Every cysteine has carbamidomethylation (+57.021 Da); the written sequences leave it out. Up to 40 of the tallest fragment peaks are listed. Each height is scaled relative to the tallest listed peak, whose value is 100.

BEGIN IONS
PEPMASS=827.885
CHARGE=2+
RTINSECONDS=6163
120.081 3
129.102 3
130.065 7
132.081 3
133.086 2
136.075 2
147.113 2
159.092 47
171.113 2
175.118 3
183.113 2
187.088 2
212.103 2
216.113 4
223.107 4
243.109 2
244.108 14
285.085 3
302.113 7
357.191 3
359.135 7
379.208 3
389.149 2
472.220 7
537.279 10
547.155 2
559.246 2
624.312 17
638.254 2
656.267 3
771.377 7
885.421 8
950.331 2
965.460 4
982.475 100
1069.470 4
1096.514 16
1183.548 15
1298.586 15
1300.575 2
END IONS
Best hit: IGWDSNPNFSGTGFR
P(correct): 99%
Also possible: n/a
Chemical formula: C74H103N21O23
Matched intensity: 86%
Backbone bonds with an ion: 11 of 14
Neutral mass: 1653.755 Da
Stretches of unproven order: I1-G2, G11-T12, G13-F14
Assignments:
  982.475 y_9
  159.092 immonium W
  624.312 y_6
  1096.514 y_10
  1298.586 y_12
  1183.548 y_11
  244.108 internal GW
  537.279 y_5
  885.421 y_8
  771.377 y_7
  302.113 internal WD
  472.220 b_4
  359.135 internal GWD
  216.113 internal GW-28
  656.267 b_6-17
  175.118 y_1
  120.081 immonium F
  379.208 y_3
  357.191 b_3
  559.246 b_5
  212.103 internal NP
  171.113 b_2

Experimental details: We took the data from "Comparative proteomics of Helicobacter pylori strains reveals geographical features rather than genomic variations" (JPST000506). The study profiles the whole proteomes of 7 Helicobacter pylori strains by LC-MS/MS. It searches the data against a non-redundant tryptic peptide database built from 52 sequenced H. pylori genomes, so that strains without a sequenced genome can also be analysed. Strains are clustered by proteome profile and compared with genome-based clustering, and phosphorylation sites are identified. Sample details: organism: Helicobacter pylori. Enzyme: trypsin.